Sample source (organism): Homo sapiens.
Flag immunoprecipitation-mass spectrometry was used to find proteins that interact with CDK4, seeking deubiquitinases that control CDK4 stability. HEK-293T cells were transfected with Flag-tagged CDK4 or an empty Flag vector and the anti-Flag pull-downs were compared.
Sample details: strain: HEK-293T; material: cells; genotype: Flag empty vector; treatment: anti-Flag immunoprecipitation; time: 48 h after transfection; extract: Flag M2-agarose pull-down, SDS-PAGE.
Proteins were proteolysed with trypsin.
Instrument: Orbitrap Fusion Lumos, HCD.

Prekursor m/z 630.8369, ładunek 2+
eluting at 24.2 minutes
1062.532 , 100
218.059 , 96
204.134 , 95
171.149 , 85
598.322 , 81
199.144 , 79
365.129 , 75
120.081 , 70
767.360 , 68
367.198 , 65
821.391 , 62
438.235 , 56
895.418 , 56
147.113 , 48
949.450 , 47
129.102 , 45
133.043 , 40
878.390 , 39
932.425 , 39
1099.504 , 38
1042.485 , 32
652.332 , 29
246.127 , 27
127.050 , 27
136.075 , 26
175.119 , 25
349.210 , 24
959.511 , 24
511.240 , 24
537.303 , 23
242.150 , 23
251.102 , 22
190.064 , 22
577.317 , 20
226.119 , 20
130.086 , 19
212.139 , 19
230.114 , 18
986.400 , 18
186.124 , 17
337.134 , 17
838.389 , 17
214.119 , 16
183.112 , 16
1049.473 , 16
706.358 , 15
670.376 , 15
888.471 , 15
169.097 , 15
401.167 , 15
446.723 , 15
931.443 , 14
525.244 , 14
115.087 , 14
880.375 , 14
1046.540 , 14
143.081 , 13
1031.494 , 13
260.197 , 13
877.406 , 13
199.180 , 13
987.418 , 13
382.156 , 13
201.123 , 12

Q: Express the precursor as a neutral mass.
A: The expression (m/z − 1.00728) × 2 evaluates to 1259.659 Da.

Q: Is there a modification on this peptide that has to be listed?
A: Modifications to report: none.

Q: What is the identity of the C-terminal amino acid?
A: That is lysine (K).

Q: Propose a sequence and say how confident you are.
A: VVLQDEDITTK
Match probability: 99%

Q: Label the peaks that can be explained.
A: 147.113: y1; 349.210: y3; 577.317: y5; 706.358: y6; 821.391: y7; 949.450: y8; 1062.532: y9; 199.144: b2; 129.102: y1-18; 130.086: y1-17; 931.443: y8-18; 932.425: y8-17; 537.303: b5-18; 171.149: a2

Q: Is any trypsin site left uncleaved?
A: Count: 0.

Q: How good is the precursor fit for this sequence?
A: Using the theoretical m/z of 630.8377, one obtains an error of -1.3 ppm.

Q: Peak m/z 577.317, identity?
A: The annotation at m/z 577.317 is y5, which stands for the last 5 residues (DITTK), charge 1+.